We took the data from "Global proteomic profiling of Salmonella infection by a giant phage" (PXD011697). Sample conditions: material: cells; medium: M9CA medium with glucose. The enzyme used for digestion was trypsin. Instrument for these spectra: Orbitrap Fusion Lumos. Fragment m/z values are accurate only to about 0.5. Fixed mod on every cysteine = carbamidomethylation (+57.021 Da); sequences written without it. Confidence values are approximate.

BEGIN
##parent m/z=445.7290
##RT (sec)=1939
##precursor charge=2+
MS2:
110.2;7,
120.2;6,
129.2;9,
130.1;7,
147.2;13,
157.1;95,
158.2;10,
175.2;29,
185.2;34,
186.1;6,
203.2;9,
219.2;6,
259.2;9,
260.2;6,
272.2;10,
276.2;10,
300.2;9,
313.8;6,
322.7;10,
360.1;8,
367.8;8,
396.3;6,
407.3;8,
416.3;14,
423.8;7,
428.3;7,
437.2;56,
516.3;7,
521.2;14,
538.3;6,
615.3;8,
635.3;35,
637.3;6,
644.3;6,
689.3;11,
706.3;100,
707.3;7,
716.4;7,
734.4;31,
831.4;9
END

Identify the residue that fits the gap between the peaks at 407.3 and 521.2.
Observed difference: 113.9. Matching residue: asparagine (N). Residue mass: 114.0.

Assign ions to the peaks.
y6 = 706.3; a2 or y1-H2O = 157.1; parent-H2O^2+ = 437.2; y5 = 635.3; b2 = 185.2; y1 = 175.2; y4 = 521.2; y6-NH3 = 689.3; y2 = 276.2; y2-NH3 = 259.2; b6 = 615.3; y3 = 407.3; b7 = 716.4; y6 isotope = 707.3

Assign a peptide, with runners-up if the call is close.
ALANNMTR [0.99]

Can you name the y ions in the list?
y1, y2, y3, y4, y5 and y6.

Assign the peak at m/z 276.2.
The annotation at m/z 276.2 is y2, which stands for the last 2 residues (TR), charge 1+.

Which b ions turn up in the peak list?
b2, b6 and b7.

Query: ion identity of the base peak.
The signal at m/z 706.3 corresponds to y6, namely the last 6 residues (ANNMTR), charge 1+.